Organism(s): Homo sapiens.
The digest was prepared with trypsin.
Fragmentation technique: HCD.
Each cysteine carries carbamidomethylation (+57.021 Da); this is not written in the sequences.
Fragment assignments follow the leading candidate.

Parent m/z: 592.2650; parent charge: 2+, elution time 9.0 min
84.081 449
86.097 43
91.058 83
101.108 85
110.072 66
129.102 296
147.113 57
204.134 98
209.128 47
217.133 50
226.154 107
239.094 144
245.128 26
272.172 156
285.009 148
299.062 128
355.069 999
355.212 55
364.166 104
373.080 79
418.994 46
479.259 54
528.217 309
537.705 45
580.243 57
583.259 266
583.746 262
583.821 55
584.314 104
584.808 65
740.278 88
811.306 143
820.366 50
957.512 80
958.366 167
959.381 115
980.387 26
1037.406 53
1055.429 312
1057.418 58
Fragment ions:
84.08	imm(K-NH3)
101.11	a1
129.10	y1-H2O
147.11	y1
204.13	y2
209.13	b2-NH3
217.13	internal-PF-CO
226.15	b2
245.13	internal-PF
355.21	b3-H2O
364.17	y3
528.22	y9++
580.24	y5
583.26	precursor-H2O++
583.75	precursor-NH3++
740.28	y6
811.31	y7
820.37	b7
958.37	y8
980.39	b8
1037.41	b9
1055.43	y9
Best hit: KPFACSECGK [0.99]
Modifications: only the fixed ones; Calculated mass: 1182.5162 Da; Mass error: -0.6 ppm; Bond coverage: 8 of 9; Precursor neutral mass: 1182.515 Da; Residues the ladder does not order: S6-E7